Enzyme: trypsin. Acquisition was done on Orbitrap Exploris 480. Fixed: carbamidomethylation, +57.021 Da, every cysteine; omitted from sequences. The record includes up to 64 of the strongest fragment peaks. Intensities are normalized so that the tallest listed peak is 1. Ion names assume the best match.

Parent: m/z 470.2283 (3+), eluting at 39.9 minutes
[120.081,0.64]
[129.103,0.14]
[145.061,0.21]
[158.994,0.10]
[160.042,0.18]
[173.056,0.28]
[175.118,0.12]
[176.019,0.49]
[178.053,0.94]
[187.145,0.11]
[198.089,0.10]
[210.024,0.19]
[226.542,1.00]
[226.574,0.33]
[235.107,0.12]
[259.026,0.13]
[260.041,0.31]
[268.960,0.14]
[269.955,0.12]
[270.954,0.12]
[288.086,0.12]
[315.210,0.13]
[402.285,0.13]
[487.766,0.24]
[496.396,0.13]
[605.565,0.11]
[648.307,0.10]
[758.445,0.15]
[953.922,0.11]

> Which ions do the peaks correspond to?
- 175.118: y1+
- 402.285: y3+
- 315.210: y5++
- 758.445: y6+
- 487.766: y8++
- 173.056: b2+
- 288.086: b3+
- 145.061: a2+
- 120.081: immonium F

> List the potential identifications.
#1 DGDFSEENLVKR | firm, 99%